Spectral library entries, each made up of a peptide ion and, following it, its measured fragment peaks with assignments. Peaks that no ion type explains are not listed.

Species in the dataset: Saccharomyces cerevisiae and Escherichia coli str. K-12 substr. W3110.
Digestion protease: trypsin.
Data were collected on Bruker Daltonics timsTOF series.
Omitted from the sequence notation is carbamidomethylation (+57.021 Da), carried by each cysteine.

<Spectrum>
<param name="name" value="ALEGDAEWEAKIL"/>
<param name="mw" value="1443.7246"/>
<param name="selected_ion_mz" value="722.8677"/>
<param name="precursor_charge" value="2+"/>
<mz>329.180 373.281 415.182 444.317 468.210 516.208 573.362 600.784 630.804 686.301 759.442 872.368 1001.419 1072.456 1073.455 1114.561 1260.604</mz>
<y>9 35 9 34 19 17 31 10 12 31 59 22 18 12 13 9 100</y>
<ion>"internal EAK" "y3" "internal LEGD" "y4" "b5-H2O" "internal AEWE" "y5" "b11^2" "y11^2" "b7" "y6" "b8" "b9" "b10" "b10 M+1" "y10-NH3" "y11"</ion>
</Spectrum>
Match confidence: firm